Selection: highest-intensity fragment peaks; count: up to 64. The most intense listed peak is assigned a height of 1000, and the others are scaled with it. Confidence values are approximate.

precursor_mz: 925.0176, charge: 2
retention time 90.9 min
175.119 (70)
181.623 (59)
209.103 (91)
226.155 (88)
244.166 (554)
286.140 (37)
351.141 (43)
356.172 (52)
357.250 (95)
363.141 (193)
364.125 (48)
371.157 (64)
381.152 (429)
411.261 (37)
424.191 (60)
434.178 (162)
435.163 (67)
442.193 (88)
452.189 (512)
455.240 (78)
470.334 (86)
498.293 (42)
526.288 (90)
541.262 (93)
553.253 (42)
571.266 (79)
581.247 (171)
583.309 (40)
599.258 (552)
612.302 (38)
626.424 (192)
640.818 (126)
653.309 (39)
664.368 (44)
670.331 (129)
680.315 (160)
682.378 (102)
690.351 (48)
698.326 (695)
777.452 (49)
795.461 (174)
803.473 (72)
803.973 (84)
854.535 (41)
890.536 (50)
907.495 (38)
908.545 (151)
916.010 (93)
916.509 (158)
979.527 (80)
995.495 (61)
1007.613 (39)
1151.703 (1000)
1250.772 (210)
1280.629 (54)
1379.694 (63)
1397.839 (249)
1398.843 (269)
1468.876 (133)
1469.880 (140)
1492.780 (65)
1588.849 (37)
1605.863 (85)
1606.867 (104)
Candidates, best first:
1. ENHAFVPTVLDGVLLPK [0.99]
Calculated monoisotopic mass: 1848.0145 Da; Precursor mass error: +3.3 ppm; Matched intensity: 86%; Backbone bonds with an ion: 11 of 16; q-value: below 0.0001; Precursor neutral mass: 1848.021 Da; Residues whose order the peaks leave open: E1-N2, P7-V9, L10-D11, P16-K17
Marked peaks:
1151.703 y11
698.326 b6
244.166 y2
599.258 b5
452.189 b4
381.152 b3
1398.843 y13 M+1
1397.839 y13
1250.772 y12
363.141 b3-H2O
626.424 y6
581.247 b5-H2O
434.178 b4-H2O
680.315 b6-H2O
916.509 p-NH3²⁺
1469.880 y14 M+1
1468.876 y14
670.331 a6
640.818 b12²⁺
1606.867 b15 M+1
357.250 y3
916.010 p-H2O²⁺
209.103 int HA
526.288 int PTVLD
226.155 y2-H2O
470.334 y4
1605.863 b15
803.973 y15²⁺ M+1
571.266 a5
455.240 int HAFV
803.473 y15²⁺
435.163 b4-NH3
1492.780 b14
1379.694 b13
995.495 b9
424.191 a4
1280.629 b12
356.172 int HAF
364.125 b3-NH3
690.351 b13²⁺
854.535 y8
583.309 int PTVLDG
612.302 b11²⁺
411.261 int PTVL
1588.849 b15-NH3
286.140 int LDG

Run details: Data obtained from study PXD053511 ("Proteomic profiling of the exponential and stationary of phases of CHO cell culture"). The sample under study is from Cricetulus griseus. Experimental condition: strain: CHO-K1GS (non-antibody producing); material: cell pellet; medium: CD FortiCHO with 4 mM L-glutamine; treatment: cycloheximide before harvest; dose: 100 µg/ml for 5 min; time: 96 h (exponential phase). The peptides come from proteins digested with trypsin. Note that the data were acquired on Orbitrap Eclipse with HCD fragmentation.